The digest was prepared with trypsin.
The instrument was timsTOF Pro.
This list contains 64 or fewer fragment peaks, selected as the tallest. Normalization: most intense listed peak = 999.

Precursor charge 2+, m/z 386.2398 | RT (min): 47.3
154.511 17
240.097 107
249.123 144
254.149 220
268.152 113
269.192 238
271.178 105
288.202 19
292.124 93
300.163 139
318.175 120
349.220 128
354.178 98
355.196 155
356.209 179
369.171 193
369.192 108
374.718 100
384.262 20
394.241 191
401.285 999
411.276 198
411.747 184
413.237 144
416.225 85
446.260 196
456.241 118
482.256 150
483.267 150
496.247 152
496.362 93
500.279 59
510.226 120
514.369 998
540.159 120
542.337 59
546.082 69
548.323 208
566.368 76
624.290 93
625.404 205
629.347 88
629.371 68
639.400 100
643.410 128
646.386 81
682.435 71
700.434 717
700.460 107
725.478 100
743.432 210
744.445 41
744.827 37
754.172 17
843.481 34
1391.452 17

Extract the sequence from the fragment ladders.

With a charge of 2+, the precursor at m/z 386.2398 amounts to 770.465 Da as a neutral molecule.

y fragments, read from the C-terminus, starting with one water and one proton (19.018):
y2 288.202: +269.184 = a mass that would fit L/I + R
y3 401.285: +113.083 = L/I
y4 514.369: +113.084 = L/I
y5 643.410: +129.041 = E
y6 700.434: +57.024 = G
What is left from the last y ion to MH+: 71.04 = A

Result: AGELL<gap 269.184>, incomplete where a mass is shown. Mass does not tell L from I, so L stands for either.

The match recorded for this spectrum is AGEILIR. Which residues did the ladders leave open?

IR accounts for the 269.184 gap (calc. 269.185).
The whole peptide comes to 770.465 Da, against 770.465 measured.

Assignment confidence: very strong, 99%
Matched peaks: 401.285 y3, 514.369 y4, 700.434 y6, 625.404 y5-18, 413.237 int. GEIL, 643.410 y5, 240.097 b3-18, 271.178 y2-17, 384.262 y3-17, 288.202 y2